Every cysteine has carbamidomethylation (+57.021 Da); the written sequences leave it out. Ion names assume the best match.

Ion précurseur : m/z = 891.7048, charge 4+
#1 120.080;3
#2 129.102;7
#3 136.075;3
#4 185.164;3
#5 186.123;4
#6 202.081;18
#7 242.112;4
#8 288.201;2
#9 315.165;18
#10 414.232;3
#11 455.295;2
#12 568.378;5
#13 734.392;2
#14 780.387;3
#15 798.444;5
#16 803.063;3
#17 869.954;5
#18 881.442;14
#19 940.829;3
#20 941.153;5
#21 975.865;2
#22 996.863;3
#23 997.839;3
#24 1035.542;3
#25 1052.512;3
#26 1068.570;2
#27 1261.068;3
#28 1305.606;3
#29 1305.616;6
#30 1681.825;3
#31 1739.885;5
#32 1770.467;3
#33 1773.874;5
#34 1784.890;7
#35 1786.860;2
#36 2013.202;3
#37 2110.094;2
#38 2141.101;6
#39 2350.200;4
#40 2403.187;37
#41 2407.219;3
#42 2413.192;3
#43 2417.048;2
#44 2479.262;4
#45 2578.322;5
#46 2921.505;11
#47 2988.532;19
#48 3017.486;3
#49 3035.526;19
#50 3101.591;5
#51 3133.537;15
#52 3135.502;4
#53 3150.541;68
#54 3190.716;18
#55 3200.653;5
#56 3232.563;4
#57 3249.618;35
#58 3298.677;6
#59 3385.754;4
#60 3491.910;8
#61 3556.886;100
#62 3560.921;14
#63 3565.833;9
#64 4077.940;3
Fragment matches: 288.201 is y2 +LR, 780.387 is y6, 734.392 is y12^2, 869.954 is y15^2 +PSS, 2350.200 is y20, 2479.262 is y21 +E, 2578.322 is y22 +V, 940.829 is y24^3 +NQ, 2921.505 is y25 +T, 3035.526 is y26 +N, 3150.541 is y27 +D, 3249.618 is y28 +V, 1681.825 is y29^2 +L, 202.081 is b2 +SN, 315.165 is b3 +L, 414.232 is b4 +V, 3017.486 is y26-H2O, 3133.537 is y27-NH3, 3232.563 is y28-NH3, 120.080 is imm. F, 136.075 is imm. Y
Match: SNLVDNTNQVEVLQRDPSSPLYSVKSFEELR
How sure: strong
Molecular formula: C154H247N43O54
Mass error: -0.1 ppm
Share of listed intensity explained: 40%
Bonds covered: 13 of 30
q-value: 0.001

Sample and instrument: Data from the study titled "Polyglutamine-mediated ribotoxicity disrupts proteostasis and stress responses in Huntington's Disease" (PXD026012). The study covers Homo sapiens and Mus musculus. The sample: method: HCD, Orbitrap MS/MS peak list (MaxQuant). The digestion used trypsin. The peak lists were processed by MaxQuant, which moves fragments of known charge to their 1+ m/z.